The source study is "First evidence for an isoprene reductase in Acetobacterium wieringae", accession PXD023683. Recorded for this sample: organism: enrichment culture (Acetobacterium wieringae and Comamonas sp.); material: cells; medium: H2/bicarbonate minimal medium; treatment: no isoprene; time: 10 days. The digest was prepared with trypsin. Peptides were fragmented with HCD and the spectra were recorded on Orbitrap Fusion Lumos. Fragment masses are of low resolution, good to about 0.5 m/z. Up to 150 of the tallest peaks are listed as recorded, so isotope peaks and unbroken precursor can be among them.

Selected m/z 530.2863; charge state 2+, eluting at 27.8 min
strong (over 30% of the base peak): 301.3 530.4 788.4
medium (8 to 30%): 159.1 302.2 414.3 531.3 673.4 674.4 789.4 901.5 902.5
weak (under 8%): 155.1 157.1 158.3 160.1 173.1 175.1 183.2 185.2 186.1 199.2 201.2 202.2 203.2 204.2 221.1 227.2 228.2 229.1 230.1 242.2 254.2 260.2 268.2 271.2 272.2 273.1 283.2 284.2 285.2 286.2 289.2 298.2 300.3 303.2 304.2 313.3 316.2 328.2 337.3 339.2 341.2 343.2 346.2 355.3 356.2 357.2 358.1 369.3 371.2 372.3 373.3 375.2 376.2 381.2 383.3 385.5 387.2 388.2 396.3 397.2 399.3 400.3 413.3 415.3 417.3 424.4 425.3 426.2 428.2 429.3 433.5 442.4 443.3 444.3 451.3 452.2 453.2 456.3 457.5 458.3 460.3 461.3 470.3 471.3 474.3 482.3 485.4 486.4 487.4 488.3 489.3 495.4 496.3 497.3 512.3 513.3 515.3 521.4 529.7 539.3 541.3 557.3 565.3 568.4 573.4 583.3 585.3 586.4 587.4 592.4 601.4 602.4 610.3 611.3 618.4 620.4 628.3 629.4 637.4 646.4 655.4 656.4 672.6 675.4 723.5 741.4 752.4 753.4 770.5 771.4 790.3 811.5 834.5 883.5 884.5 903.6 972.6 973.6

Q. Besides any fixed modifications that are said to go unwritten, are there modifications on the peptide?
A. None.

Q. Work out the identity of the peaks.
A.
* 204.2 = y2 +GK
* 301.3 = y3 +P
* 414.3 = y4 +L
* 485.4 = y5 +A
* 586.4 = y6 +T
* 673.4 = y7 +S
* 788.4 = y8 +D
* 901.5 = y9 +L
* 159.1 = b2 +SA
* 272.2 = b3 +L
* 387.2 = b4 +D
* 646.4 = b7 +STA
* 283.2 = y3-H2O
* 770.5 = y8-H2O
* 883.5 = y9-H2O
* 557.3 = b6-H2O
* 628.3 = b7-H2O
* 388.2 = b4+i
* 415.3 = y4+i
* 486.4 = y5+i
* 587.4 = y6+i
* 629.4 = b7-H2O+i
* 674.4 = y7+i
* 771.4 = y8-H2O+i
* 789.4 = y8+i
* 902.5 = y9+i

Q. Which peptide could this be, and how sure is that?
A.
#1 SALDSTALPGK | near certain

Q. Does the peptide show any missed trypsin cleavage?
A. No.

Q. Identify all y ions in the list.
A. y2, y3, y4, y5, y6, y7, y8 and y9.

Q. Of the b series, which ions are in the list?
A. b2, b3, b4 and b7.

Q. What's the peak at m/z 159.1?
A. The ion at m/z 159.1 is b2, corresponding to the first 2 residues (SA), charge 1+.